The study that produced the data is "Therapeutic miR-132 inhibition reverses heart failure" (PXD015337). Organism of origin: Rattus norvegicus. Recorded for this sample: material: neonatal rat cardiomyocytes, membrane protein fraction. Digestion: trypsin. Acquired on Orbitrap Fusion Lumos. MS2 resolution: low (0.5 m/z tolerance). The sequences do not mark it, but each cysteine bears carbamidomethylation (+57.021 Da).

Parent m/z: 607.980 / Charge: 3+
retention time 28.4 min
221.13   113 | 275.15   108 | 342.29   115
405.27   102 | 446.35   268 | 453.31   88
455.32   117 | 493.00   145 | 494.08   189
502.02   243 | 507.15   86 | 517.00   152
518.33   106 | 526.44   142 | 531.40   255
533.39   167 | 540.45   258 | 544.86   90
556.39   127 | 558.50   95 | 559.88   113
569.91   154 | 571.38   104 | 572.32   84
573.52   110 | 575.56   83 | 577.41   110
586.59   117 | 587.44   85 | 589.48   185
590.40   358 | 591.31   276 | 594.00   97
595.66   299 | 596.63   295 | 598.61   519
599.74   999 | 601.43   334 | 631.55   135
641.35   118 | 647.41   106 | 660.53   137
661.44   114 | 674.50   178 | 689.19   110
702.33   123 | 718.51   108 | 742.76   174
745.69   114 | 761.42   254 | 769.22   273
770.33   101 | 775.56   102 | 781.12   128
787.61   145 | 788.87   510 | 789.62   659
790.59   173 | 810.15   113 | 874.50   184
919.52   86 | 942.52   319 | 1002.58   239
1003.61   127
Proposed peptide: NMSIDKKTEEIVTEGK (90%)
Calculated monoisotopic mass: 1820.9190 Da
Bonds covered: 6 of 15
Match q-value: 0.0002
Protein's organism: Rattus norvegicus
Precursor neutral mass: 1820.918 Da
Residues the ladder does not order: N1-M2, S3-I4, K6-E9, E10-I11, V12-E14, G15-K16
Matched peaks:
y5+: 533.39
y7+: 775.56
y11++: 631.55
y14++: 788.87
b4+: 446.35
b14++: 810.15
b6+ or y12++: 689.19
y13++ or b13++: 745.69